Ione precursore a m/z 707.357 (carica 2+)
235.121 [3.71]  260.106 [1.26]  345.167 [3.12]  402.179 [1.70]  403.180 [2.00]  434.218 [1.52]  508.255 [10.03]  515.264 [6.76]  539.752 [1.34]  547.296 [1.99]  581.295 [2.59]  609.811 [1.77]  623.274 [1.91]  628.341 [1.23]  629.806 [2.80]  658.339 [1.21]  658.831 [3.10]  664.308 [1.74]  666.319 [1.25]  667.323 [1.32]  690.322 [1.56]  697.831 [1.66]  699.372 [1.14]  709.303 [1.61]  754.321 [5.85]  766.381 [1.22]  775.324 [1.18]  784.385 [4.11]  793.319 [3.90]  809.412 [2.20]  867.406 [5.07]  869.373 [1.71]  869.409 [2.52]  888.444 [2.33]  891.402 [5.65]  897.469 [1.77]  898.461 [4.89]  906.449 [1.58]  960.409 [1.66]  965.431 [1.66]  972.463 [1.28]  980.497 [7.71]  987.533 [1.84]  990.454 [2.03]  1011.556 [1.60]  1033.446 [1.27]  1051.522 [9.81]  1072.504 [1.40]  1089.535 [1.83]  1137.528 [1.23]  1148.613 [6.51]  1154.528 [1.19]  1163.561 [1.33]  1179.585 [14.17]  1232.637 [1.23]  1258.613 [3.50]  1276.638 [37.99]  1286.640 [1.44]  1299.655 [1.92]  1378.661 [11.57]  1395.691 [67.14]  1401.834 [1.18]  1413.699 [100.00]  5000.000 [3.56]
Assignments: 508.255 = y(4), 623.274 = y(5) +D, 754.321 = y(6) +M, 867.406 = y(7) +L, 980.497 = y(8) +L, 1051.522 = y(9) +A, 1179.585 = y(10) +Q, 1276.638 = y(11) +P, 235.121 = b(2) +HP, 434.218 = b(4) +QA, 547.296 = b(5) +L, 906.449 = b(8) +LMD, 581.295 = y(10)-18^2, 1258.613 = y(11)-18, 629.806 = y(11)-18^2, 345.167 = b(3)-18, 888.444 = b(8)-18, 990.454 = b(9)-17, 1413.699 = prec
Proposed peptides: {"HPQALLMDTTMR": "99%"}
Matched intensity: 56%; Backbone bonds with an ion: 8 of 11; Precursor neutral mass: 1412.699 Da; Residues the ladder does not order: T9-R12

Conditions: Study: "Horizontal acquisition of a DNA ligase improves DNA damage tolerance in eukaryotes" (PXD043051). Species of origin: Adineta vaga. Recorded for this sample: material: whole animal soluble protein extract. Proteolysis was carried out with trypsin. The instrument used was timsTOF Pro.